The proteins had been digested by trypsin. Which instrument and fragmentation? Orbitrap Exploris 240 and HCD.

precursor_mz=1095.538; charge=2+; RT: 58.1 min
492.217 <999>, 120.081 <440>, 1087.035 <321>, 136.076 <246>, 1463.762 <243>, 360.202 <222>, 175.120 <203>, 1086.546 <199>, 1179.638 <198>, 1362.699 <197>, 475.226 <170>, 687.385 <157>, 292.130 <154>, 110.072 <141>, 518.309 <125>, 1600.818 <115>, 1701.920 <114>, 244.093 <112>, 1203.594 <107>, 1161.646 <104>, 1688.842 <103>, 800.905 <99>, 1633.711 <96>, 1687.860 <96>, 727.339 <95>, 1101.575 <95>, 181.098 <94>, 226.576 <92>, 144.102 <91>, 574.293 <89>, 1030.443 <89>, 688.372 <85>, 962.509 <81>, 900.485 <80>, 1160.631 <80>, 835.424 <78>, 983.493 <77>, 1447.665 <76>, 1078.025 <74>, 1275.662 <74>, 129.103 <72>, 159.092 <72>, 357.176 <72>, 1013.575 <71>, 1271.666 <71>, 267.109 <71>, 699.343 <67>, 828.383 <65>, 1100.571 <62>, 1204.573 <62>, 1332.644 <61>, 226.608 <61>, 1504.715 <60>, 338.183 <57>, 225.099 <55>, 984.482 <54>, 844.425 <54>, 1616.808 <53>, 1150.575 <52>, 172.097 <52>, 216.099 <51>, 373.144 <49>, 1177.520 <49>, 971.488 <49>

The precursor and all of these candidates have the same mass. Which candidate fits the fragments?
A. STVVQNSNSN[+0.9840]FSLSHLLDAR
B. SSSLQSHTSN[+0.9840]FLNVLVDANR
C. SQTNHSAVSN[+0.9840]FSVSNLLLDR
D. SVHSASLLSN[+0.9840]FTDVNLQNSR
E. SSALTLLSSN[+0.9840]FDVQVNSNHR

B
Per candidate, the matched b and y ions number 1 for A, 20 for B, 3 for C, 1 for D and 1 for E.

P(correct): 0.98
Ion assignments:
Imm-H: 110.072
Imm-F: 120.081
y1: 175.120
internal QS: 216.099
internal SH: 225.099
b3-H2O: 244.093
b4-H2O: 357.176
y3: 360.202
y4: 475.226
y5: 574.293
y6: 687.385
a7: 699.343
b7: 727.339
y14^2+: 800.905
b8: 828.383
y15-H2O^2+: 835.424
y15^2+: 844.425
y8: 900.485
y9: 1013.575
b10: 1030.443
prec-H2O^2+: 1086.546
prec-NH3^2+: 1087.035
y10: 1160.631
b11: 1177.520
y11: 1275.662
y12: 1362.699
y13: 1463.762
y14: 1600.818
b15: 1616.808
y15: 1687.860